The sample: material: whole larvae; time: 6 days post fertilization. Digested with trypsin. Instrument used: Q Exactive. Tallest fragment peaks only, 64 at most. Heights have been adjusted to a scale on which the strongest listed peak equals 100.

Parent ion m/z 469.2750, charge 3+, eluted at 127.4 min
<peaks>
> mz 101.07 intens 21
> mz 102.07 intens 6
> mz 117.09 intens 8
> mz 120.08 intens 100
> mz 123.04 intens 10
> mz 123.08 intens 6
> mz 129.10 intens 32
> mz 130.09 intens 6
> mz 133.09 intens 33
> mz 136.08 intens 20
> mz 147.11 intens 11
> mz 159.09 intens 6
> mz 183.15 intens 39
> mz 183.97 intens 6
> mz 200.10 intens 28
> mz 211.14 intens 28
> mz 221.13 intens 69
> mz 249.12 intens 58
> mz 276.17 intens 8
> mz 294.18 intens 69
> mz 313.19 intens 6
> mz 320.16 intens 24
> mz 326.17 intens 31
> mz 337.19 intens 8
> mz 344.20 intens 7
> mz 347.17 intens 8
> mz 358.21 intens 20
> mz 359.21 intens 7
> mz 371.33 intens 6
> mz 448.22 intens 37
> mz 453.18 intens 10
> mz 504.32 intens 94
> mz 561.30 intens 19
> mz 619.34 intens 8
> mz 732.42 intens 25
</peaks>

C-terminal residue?
That is lysine (K).

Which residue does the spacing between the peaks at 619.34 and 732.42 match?
The gap amounts to 113.08; the matching residue is leucine or isoleucine (L/I) at residue mass 113.08.

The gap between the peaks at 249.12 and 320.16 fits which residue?
Taking the difference yields 71.04, in agreement with alanine (A), residue mass 71.04.

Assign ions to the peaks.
{"147.11": "y1", "294.18": "y2", "504.32": "y4", "619.34": "y5", "732.42": "y6", "249.12": "b2", "320.16": "b3", "448.22": "b4", "561.30": "b5", "129.10": "y1-H2O", "130.09": "y1-NH3", "276.17": "y2-H2O", "221.13": "a2", "183.15": "int PI-CO", "200.10": "int AQ", "211.14": "int PI", "313.19": "int AQL", "326.17": "int LDP", "347.17": "int FAQ", "358.21": "int PIF", "101.07": "imm(Q)", "120.08": "imm(F)"}

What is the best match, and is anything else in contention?
1) TFAQLILDPIFK (prob. 99%)

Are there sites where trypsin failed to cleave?
No, none.

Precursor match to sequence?
m/z (calc) = 469.2745; error = +1.1 ppm.

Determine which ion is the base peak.
m/z 120.08: imm(F), the immonium ion of phenylalanine.

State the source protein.
Elongation factor 2b (eef2b, Q6P3J5), residues 288 to 299.